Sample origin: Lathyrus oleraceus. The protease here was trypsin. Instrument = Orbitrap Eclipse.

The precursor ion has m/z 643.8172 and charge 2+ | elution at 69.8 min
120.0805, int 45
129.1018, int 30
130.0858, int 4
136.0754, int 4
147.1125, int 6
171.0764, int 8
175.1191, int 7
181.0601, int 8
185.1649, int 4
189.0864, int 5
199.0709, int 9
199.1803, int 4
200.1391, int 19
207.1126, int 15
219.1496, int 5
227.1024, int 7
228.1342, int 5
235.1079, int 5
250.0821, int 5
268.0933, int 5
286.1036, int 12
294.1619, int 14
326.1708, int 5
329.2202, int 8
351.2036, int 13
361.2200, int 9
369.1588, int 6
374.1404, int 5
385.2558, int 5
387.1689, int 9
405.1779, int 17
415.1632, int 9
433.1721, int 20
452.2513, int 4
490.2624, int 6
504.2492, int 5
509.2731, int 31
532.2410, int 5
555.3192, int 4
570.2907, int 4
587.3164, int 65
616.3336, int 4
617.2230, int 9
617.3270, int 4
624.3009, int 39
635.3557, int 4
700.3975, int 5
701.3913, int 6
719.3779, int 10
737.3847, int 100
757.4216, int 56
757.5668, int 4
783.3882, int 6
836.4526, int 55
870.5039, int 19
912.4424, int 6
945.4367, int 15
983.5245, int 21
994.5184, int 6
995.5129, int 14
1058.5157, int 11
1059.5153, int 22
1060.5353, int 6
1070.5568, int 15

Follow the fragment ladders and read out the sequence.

The precursor ion (m/z 643.8172, charge 2+) has a neutral mass of 1285.620 Da.

y series, C-terminal end first, starting from the mass of water plus a proton (19.018):
y1 147.1125: +128.0947 = K
y3 351.2036: +204.0911 = a gap (could be F + G, in either order)
y4 452.2513: +101.0477 = T
y5 509.2731: +57.0218 = G
y6 624.3009: +115.0278 = D
y7 737.3847: +113.0838 = L/I
y8 836.4526: +99.0679 = V
y9 983.5245: +147.0719 = F
y10 1070.5568: +87.0323 = S
MH+ minus the last y ion: 216.07 = a gap (could be D + T, or E + S, in either order)

Partial sequence: (216.07 Da)SFVLDGT(204.0911 Da)K. Each L may be isoleucine.

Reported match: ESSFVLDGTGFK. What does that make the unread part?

216.07 Da is ES, whose residues add up to 216.075.
204.0911 Da is GF, whose residues add up to 204.090.
The whole peptide comes to 1285.619 Da, against 1285.620 measured.

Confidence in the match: secure, 99%
Assignments: y1 at 147.1125; y3 at 351.2036; y4 at 452.2513; y5 at 509.2731; y6 at 624.3009; y7 at 737.3847; y8 at 836.4526; y9 at 983.5245; y10 at 1070.5568; y1-18 at 129.1018; y1-17 at 130.0858; y7-18 at 719.3779; y11-18^2 at 570.2907; b2-18 at 199.0709; b3-18 at 286.1036; b4-18 at 433.1721; b5-18 at 532.2410; a2 at 189.0864; internal-SF-28 at 207.1126; internal-SF at 235.1079; imm F at 120.0805
Another precursor seems to contribute: KISPEM[Oxidation]QDLIGLPEVSR (3+, m/z 643.34): y1 at 175.1191; b3 at 329.2202; y3 at 361.2200; y4 at 490.2624; b5 at 555.3192; y5 at 587.3164; y6 at 700.3975; y7 at 757.4216; y8 at 870.5039; b8 at 945.4367; b9 at 1058.5157